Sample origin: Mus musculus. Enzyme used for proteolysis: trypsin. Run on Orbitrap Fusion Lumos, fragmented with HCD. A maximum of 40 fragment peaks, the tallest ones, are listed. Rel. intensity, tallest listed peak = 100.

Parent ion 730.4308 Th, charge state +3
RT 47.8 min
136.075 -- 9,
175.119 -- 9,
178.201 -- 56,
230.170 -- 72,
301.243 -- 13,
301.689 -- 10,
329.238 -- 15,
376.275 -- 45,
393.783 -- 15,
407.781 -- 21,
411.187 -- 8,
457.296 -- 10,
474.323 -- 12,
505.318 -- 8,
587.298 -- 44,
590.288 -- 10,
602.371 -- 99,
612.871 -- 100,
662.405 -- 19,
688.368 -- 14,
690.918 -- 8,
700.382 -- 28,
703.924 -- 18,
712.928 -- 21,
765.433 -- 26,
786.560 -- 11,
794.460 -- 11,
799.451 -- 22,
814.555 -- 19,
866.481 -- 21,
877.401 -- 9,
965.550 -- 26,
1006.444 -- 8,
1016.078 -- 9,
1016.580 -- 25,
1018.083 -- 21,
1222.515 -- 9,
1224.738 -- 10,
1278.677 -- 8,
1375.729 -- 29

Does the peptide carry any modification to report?
Yes, it is modified: a TMT 6/10/11-plex tag on the N-terminus, a TMT 6/10/11-plex tag on K3 and a TMT 6/10/11-plex tag on K13.

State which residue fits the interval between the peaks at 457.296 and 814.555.
Gap: 357.259 | Match: lysine (K) with a TMT 6/10/11-plex tag | Residue mass: 357.258

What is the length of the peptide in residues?
13 residues.

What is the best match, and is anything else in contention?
{"[TMT6plex]-VQK[TMT6plex]PPTDVTYPEK[TMT6plex]": "99%"}

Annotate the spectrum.
b7++: 612.871
y3+: 602.371
cleaved tag: 230.170
y1+: 376.275
y10+: 1375.729
y4+: 765.433
y6+: 965.550
b9++: 712.928
b3++: 407.781
y5+: 866.481
b3+: 814.555
b8++: 662.405
b9-H2O++: 703.924
b1+: 329.238
y10++: 688.368
a1+: 301.243
b10++: 794.460
a3+: 786.560
b7+: 1224.738
y3++: 301.689
b2+: 457.296
imm. Y: 136.075
int(PPTD): 411.187
y9+: 1278.677
y2+: 505.318

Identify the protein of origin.
NADH dehydrogenase (Ubiquinone) flavoprotein 3 (Ndufv3, Q91WP8), residues 213 to 225.

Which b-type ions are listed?
b1, b2, b3, b7, b8, b9 and b10.

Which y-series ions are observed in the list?
y1, y2, y3, y4, y5, y6, y9 and y10.

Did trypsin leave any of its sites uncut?
Missed sites: 0.